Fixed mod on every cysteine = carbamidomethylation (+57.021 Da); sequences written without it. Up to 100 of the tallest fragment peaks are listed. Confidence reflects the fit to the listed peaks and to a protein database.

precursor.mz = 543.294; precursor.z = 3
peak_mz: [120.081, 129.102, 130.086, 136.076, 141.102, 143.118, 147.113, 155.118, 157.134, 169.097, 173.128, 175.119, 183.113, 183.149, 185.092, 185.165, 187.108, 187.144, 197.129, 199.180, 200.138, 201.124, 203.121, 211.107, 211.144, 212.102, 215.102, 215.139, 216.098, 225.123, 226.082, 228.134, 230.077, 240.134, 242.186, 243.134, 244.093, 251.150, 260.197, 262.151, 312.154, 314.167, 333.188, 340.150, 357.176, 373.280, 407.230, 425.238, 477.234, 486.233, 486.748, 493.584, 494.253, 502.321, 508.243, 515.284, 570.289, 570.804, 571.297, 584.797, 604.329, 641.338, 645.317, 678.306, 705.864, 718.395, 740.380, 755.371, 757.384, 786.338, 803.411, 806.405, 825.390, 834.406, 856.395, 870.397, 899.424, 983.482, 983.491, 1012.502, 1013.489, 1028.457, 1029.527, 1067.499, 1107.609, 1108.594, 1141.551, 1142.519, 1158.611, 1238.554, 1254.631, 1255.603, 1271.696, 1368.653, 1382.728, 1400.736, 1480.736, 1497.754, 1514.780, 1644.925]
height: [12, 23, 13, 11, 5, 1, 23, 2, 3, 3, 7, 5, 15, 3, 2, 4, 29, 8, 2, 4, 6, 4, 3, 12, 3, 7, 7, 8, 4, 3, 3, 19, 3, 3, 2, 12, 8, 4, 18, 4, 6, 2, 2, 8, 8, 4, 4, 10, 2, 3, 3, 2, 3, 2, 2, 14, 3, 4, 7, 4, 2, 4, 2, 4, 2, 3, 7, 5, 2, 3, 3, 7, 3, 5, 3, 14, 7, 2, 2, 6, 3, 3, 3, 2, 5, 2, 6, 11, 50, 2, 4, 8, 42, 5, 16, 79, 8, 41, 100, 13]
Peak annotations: 1514.780 = y12; 1400.736 = y11; 1158.611 = y9; 1271.696 = y10; 1497.754 = y12-NH3; 147.113 = y1; 129.102 = y1-H2O; 228.134 = b2; 260.197 = y2; 1382.728 = y11-H2O; 515.284 = y8^2; 130.086 = y1-NH3; 211.107 = b2-NH3; 243.134 = internal EL; 215.139 = internal EL-CO; 340.150 = b3-NH3; 357.176 = b3; 187.144 = y3^2; 244.093 = internal NE; 571.297 = y9-NH3^2; 200.138 = a2; 373.280 = y3; 216.098 = internal NE-CO; 570.804 = y9-H2O^2; 225.123 = internal EL-H2O; 226.082 = internal NE-H2O; 242.186 = y2-H2O; 1238.554 = b10-NH3; 502.321 = y4
Leading candidate: LNELENQREEILK
Estimated probability: 99%
Formula: C69H118N20O25
Monoisotopic mass: 1626.8577 Da
Intensity explained: 60%
Protein match: Vacuolar protein-sorting-associated protein 37 homolog 2 (VPS37-2, Q3EBL9)
Organism: Arabidopsis thaliana
Measured neutral mass: 1626.860 Da
Order taken from the database: N6-E9

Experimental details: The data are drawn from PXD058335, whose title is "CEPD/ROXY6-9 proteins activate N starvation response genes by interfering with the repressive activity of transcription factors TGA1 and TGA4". This sample is of Arabidopsis thaliana origin. Recorded for this sample: strain: Col-0; material: root; treatment: biotin 150 µM, 1 h; extract: streptavidin pull-down of biotinylated proteins. Digestion enzyme: trypsin. The experiment used Q Exactive HF as its mass spectrometer. Multiply charged fragments may be listed at their singly charged m/z, since the data were charge-deconvoluted.